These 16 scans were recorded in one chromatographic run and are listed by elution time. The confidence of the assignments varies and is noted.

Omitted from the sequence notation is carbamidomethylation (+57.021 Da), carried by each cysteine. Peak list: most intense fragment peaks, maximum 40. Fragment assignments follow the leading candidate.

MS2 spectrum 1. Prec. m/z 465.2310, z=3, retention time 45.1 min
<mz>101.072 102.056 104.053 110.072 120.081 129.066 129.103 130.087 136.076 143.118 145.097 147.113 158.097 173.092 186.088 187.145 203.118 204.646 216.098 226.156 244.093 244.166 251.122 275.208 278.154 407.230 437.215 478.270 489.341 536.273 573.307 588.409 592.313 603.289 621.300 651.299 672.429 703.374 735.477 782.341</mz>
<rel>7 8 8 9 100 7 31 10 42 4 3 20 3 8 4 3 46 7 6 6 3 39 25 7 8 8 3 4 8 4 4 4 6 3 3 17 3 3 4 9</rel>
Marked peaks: 147.11 is y1 | 278.15 is y2 | 478.27 is y4 | 592.31 is y5 | 437.22 is b4 | 129.10 is y1-18 | 130.09 is y1-17 | 603.29 is y10-18(2+) | 621.30 is b6-18 | 143.12 is a2 | 102.06 is immonium E | 104.05 is immonium M | 110.07 is immonium H | 136.08 is immonium Y
Likeliest peptide: GIHETTYNSIMK (0.90)
Modifications: none; Calculated monoisotopic mass: 1392.6708 Da; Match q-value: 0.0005; Neutral mass: 1392.671 Da; Cleavage: one end was not made by the enzyme

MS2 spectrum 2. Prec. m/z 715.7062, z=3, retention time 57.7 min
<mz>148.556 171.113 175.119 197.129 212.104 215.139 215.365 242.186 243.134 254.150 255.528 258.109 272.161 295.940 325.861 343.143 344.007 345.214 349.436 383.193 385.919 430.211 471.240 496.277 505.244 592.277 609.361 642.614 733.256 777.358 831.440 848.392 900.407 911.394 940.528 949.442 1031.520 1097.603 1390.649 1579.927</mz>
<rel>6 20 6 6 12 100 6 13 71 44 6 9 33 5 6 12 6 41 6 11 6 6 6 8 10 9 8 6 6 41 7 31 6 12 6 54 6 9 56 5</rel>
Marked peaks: 345.21 is y3 | 505.24 is y4 | 592.28 is y5 | 777.36 is y7 | 848.39 is y8 | 949.44 is y9 | 1390.65 is y13 | 243.13 is b2 | 1097.60 is b10 | 383.19 is b4-18 | 496.28 is b5-18 | 609.36 is b6-18 | 215.14 is a2 | 272.16 is a3 | 212.10 is int(PN) | 242.19 is int(LK) | 343.14 is int(PNM) | 471.24 is int(KPNM)
Likeliest peptide: LEGTLLKPNMVTAGQSCPTK (0.90)
Modifications: only the fixed ones; Calculated monoisotopic mass: 2144.0970 Da; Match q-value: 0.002; Neutral mass: 2144.097 Da; Cleavage: one end was not made by the enzyme

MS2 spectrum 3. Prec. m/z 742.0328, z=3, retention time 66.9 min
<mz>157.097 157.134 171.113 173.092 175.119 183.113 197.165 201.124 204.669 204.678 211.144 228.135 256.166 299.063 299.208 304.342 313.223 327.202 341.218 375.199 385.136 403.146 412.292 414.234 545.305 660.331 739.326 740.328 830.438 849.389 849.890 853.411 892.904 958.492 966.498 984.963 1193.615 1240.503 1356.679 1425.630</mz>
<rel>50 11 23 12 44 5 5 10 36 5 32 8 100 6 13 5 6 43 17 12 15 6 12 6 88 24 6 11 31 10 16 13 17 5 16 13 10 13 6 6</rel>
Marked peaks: 175.12 is y1 | 375.20 is y3 | 545.31 is y5 | 660.33 is y6 | 830.44 is y8 | 958.49 is y9 | 849.39 is y17(2+) | 984.96 is y20(2+) | 157.10 is b2 | 256.17 is b3 | 171.11 is int(GL) | 183.11 is int(SL-18) | 201.12 is int(SL) | 849.89 is y17(2+)+i
Likeliest peptide: GVVSLAGTNGEGTTQGLDGLAER, carrying a sodium ion in place of a proton (+21.982 Da) at an undetermined site (0.40)
Neutral mass: 2223.077 Da

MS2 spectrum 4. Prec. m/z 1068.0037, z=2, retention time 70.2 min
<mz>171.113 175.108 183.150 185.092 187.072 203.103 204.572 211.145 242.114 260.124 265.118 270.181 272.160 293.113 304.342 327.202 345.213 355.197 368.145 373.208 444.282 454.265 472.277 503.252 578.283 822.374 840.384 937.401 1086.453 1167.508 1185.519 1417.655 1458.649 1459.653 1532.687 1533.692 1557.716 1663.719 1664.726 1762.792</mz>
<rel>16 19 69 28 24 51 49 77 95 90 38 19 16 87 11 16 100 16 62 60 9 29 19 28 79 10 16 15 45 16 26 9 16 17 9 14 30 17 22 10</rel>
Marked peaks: 368.15 is y3 | 578.28 is y5 | 1417.66 is y14 | 1532.69 is y15 | 1663.72 is y16 | 1762.79 is y17 | 203.10 is b2 | 260.12 is b3 | 373.21 is b4 | 472.28 is b5 | 1458.65 is b15 | 1557.72 is b16 | 187.07 is y2-18 | 185.09 is b2-18 | 242.11 is b3-18 | 355.20 is b4-18 | 454.27 is b5-18 | 175.11 is a2 | 345.21 is a4 | 444.28 is a5 | 171.11 is int(GI) | 183.15 is int(PI-28) | 211.15 is int(PI) | 265.12 is int(YE-28) | 270.18 is int(GIV) | 272.16 is int(TGI) | 293.11 is int(YE) | 503.25 is int(PIYE) | 1459.65 is b15+i | 1533.69 is y15+i | 1664.73 is y16+i
Likeliest peptide: TTGIVMDSGDGVSHTVPIYEG (0.90)
Modifications: none; Calculated monoisotopic mass: 2133.9888 Da; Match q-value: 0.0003; Neutral mass: 2133.993 Da; Cleavage: one end was not made by the enzyme

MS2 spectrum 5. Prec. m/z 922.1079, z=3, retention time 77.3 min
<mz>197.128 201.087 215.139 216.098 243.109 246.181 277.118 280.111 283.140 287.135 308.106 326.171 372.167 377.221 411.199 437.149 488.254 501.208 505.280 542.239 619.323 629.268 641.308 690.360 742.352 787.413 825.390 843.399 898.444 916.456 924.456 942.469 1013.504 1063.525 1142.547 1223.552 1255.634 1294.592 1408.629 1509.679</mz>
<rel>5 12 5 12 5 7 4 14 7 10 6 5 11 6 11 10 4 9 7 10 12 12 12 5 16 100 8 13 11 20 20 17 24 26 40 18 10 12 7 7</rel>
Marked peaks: no assignments
Likeliest peptide: unknown
Neutral mass: 2763.302 Da

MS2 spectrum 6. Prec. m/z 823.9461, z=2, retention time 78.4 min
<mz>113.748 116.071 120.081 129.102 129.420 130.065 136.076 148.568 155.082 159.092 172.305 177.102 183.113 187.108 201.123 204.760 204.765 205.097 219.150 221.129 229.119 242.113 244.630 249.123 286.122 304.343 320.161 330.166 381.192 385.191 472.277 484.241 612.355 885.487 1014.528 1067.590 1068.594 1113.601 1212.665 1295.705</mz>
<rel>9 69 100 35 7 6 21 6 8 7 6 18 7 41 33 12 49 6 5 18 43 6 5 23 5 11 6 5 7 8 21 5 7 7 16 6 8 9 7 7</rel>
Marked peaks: 116.07 is y1 | 187.11 is y2 | 229.12 is b2 | 330.17 is b3 | 1014.53 is b10 | 1113.60 is b11 | 1212.67 is b12 | 1295.71 is b13-18 | 201.12 is a2 | 155.08 is int(PG) | 221.13 is int(TF-28) | 249.12 is int(TF) | 286.12 is int(PGM) | 320.16 is int(TFA) | 385.19 is int(PGMV) | 120.08 is immonium F
Likeliest peptide: VETGTLKPGMVVTFAP (0.90)
Modifications: none; Calculated monoisotopic mass: 1645.8749 Da; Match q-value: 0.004; Neutral mass: 1645.878 Da; Cleavage: one end was not made by the enzyme

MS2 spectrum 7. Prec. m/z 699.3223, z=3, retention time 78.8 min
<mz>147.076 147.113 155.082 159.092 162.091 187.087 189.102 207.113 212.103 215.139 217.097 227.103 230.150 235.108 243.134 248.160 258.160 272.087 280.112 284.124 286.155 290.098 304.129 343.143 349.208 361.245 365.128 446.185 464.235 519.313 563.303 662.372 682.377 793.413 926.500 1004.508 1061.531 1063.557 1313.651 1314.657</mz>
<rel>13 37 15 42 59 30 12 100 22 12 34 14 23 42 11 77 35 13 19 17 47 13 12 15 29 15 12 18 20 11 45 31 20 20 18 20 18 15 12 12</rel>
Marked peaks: 147.11 is y1 | 248.16 is y2 | 349.21 is y3 | 464.24 is y4 | 563.30 is y5 | 662.37 is y6 | 793.41 is y7 | 1004.51 is y9 | 1061.53 is y10 | 286.16 is b2 | 446.19 is b3 | 230.15 is y2-18 | 258.16 is a2 | 155.08 is int(GP) | 212.10 is int(PN) | 227.10 is int(PE) | 284.12 is int(GPE) | 343.14 is int(PNM) | 365.13 is int(CFG) | 159.09 is immonium W
Likeliest peptide: VWCFGPEGTGPNMVVDTTK picked at isotope +1 (0.85)
Modifications: only the fixed ones; Calculated monoisotopic mass: 2093.9550 Da; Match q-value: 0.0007; Neutral mass: 2094.945 Da (M+1 peak)

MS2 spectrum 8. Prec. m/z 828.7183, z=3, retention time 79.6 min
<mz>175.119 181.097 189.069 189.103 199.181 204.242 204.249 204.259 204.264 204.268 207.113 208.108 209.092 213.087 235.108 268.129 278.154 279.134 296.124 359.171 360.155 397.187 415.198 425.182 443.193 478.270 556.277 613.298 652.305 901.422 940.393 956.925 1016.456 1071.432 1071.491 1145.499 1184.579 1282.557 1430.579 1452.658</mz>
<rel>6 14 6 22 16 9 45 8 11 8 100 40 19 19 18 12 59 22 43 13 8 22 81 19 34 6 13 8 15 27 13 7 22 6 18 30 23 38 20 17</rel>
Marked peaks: 278.15 is y2 | 478.27 is y4 | 1016.46 is y8 | 1145.50 is y9 | 1282.56 is y10 | 1452.66 is y12 | 208.11 is b2-18 | 209.09 is b2-17 | 296.12 is b3-17 | 443.19 is b4-17 | 556.28 is b5-17 | 613.30 is b6-17 | 1071.49 is b11-18 | 1184.58 is b12-18 | 189.07 is int(GM) | 207.11 is int(SF-28) | 235.11 is int(SF)
Likeliest peptide: QPSFLGMEAAGIHETCYNSIMK (0.90)
Modifications: only the fixed ones; Calculated monoisotopic mass: 2483.1283 Da; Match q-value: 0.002; Neutral mass: 2483.133 Da; Cleavage: one end was not made by the enzyme

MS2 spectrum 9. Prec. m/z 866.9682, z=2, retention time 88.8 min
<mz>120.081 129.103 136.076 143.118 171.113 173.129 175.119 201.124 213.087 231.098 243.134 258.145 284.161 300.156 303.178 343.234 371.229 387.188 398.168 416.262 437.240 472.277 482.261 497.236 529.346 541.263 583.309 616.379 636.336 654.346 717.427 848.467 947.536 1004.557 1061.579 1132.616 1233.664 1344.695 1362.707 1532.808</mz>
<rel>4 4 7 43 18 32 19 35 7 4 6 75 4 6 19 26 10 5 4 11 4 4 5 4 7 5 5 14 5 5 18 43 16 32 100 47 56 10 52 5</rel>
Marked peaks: 175.12 is y1 | 303.18 is y2 | 416.26 is y3 | 529.35 is y4 | 616.38 is y5 | 717.43 is y6 | 848.47 is y7 | 947.54 is y8 | 1004.56 is y9 | 1061.58 is y10 | 1132.62 is y11 | 1233.66 is y12 | 1362.71 is y13 | 1532.81 is y15 | 201.12 is b2 | 258.15 is b3 | 371.23 is b4 | 1344.70 is y13-18 | 482.26 is b5-18 | 583.31 is b6-18 | 654.35 is b7-18 | 173.13 is a2 | 343.23 is a4 | 143.12 is int(LG-28) | 171.11 is int(LG) | 213.09 is int(ET-18) | 231.10 is int(ET) | 243.13 is int(IE) | 300.16 is int(GIE)
Likeliest peptide: SLGIETAGGVMTSLIQR (0.99)
Modifications: none; Calculated monoisotopic mass: 1731.9189 Da; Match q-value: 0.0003; Neutral mass: 1731.922 Da; Cleavage: one end was not made by the enzyme

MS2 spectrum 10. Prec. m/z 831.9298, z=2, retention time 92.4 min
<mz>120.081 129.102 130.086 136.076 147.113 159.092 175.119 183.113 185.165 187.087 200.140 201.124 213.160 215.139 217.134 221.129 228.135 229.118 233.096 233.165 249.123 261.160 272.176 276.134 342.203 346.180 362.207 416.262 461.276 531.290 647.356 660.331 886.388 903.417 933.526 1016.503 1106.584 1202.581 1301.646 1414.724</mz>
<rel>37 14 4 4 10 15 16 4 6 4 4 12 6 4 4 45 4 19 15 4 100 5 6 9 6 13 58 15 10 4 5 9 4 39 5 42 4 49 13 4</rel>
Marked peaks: no assignments
Likeliest peptide: not identified
Neutral mass: 1661.845 Da

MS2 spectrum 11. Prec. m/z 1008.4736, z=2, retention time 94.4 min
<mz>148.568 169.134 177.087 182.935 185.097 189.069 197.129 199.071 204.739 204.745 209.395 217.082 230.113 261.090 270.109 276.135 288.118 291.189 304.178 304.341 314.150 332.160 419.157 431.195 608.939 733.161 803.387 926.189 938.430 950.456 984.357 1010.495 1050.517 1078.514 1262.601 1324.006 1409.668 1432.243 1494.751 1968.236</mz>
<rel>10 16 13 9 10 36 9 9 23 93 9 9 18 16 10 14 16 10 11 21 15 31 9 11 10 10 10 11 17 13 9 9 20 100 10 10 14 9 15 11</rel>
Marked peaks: 177.09 is y2 | 938.43 is y9 | 304.18 is b2 | 803.39 is b7 | 950.46 is b8 | 1078.51 is b9 | 1262.60 is b11 | 1409.67 is b12 | 288.12 is y3-18 | 419.16 is y4-18 | 1050.52 is a9 | 314.15 is int(PSF-18) | 332.16 is int(PSF) | 431.20 is int(LGME)
Likeliest peptide: FRAPEAMFQPSFLGMESA (0.90)
Modifications: none; Calculated monoisotopic mass: 2014.9281 Da; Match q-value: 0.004; Neutral mass: 2014.933 Da; Cleavage: one end was not made by the enzyme

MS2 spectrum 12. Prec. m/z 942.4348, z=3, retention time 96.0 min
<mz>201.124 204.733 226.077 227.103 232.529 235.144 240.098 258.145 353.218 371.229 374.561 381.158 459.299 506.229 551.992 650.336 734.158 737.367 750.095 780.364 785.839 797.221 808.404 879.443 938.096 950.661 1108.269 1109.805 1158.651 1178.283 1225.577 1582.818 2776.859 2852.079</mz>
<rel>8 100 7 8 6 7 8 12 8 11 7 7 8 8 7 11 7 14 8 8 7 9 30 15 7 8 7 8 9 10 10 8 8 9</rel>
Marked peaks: 650.34 is y6 | 737.37 is y7 | 808.40 is y8 | 879.44 is y9 | 258.15 is b2 | 371.23 is b3 | 353.22 is b3-18
Likeliest peptide: EKLCYVALDFEQ[Deamidated]EMSTAASSSSLEK picked at isotope +1 (0.80) / EKLCYVALDFEQEMSTAASSSSLEK picked at isotope +2 (0.05)
Either deamidation, or the instrument picked a heavier isotope.
Neutral mass: 2824.283 Da (M+1 peak)

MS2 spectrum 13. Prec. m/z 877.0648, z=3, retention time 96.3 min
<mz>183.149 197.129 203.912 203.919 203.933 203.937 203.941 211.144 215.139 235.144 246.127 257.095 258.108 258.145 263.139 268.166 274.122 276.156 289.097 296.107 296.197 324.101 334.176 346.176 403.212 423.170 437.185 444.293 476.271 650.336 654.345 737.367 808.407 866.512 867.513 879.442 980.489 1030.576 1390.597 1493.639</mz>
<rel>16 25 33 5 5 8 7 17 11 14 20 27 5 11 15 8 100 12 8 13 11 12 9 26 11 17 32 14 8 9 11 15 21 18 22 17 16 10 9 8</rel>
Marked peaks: 276.16 is y2 | 476.27 is y4 | 650.34 is y6 | 737.37 is y7 | 808.41 is y8 | 879.44 is y9 | 980.49 is y10 | 274.12 is b2 | 437.19 is b3 | 1390.60 is b11 | 258.15 is y2-18 | 246.13 is a2 | 235.14 is int(YV-28) | 258.11 is int(EQ) | 263.14 is int(YV) | 296.11 is int(CY-28) | 324.10 is int(CY) | 334.18 is int(YVA) | 423.17 is int(CYV)
Likeliest peptide: LCYVALDFEQEMQTAASSSSLEK with a sodium ion in place of a proton (+21.982 Da); the site is not settled (0.40)
Neutral mass: 2628.173 Da

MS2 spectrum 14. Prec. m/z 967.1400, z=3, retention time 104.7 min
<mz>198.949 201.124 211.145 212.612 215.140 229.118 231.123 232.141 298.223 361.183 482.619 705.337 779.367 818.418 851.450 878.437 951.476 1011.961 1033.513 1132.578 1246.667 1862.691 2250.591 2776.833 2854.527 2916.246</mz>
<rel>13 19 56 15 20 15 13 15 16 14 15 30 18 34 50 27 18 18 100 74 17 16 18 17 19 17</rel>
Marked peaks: 232.14 is y2 | 361.18 is y3 | 705.34 is y6 | 818.42 is y7 | 1033.51 is y10 | 1132.58 is y11 | 229.12 is b2 | 201.12 is a2 | 211.15 is int(PI)
Likeliest peptide: EVLSQYGYDGDNTPIIVGSALCALEGR picked at isotope +2 (0.90)
Modifications: only the fixed ones; Calculated monoisotopic mass: 2896.3913 Da; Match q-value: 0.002; Neutral mass: 2898.398 Da (M+2 peak)

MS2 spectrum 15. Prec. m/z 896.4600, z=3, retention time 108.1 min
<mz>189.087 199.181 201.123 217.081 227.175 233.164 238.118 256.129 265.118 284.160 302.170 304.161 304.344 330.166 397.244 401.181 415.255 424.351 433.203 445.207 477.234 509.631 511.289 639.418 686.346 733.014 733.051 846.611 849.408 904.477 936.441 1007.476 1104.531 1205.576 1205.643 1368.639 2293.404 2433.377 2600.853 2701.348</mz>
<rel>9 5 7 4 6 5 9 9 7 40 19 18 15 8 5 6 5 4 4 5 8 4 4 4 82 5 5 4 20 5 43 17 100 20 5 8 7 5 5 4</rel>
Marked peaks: 304.16 is y2 | 433.20 is y3 | 686.35 is y6 | 849.41 is y7 | 936.44 is y8 | 1007.48 is y9 | 1104.53 is y10 | 1205.58 is y11 | 1368.64 is y12 | 189.09 is b2 | 302.17 is b3 | 415.26 is b4 | 1205.64 is b11 | 284.16 is b3-18 | 397.24 is b4-18 | 511.29 is b5-18 | 199.18 is int(LL-28) | 201.12 is int(SL) | 217.08 is int(TD) | 227.18 is int(LL) | 238.12 is int(PAS-18) | 256.13 is int(PAS) | 265.12 is int(YT) | 330.17 is int(LTD) | 477.23 is int(FLTD)
Likeliest peptide: STLLNSLFLTDIYTPASYPGVEER picked at isotope +1 (0.99)
Modifications: none; Calculated monoisotopic mass: 2685.3538 Da; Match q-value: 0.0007; Neutral mass: 2686.358 Da (M+1 peak)

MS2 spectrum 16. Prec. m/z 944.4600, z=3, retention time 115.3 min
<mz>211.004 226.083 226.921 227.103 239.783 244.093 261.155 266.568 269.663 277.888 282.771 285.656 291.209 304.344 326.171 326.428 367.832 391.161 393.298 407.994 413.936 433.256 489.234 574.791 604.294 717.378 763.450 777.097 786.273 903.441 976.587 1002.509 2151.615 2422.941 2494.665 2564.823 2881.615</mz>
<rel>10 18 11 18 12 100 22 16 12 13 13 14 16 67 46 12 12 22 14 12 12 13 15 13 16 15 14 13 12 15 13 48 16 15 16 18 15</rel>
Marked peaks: 261.16 is y2 | 604.29 is y5 | 717.38 is y6 | 903.44 is y8 | 1002.51 is y9 | 244.09 is b2 | 391.16 is b3 | 226.08 is b2-18 | 326.17 is int(PEV) | 489.23 is int(PEVY)
Likeliest peptide: DQFPEVYVPTVFENYVADIEVDNK picked at isotope +1 (0.90)
Modifications: none; Calculated monoisotopic mass: 2829.3385 Da; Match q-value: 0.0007; Neutral mass: 2830.358 Da (M+1 peak)

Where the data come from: The peptides come from proteins digested with trypsin. The experiment used Q Exactive as its mass spectrometer.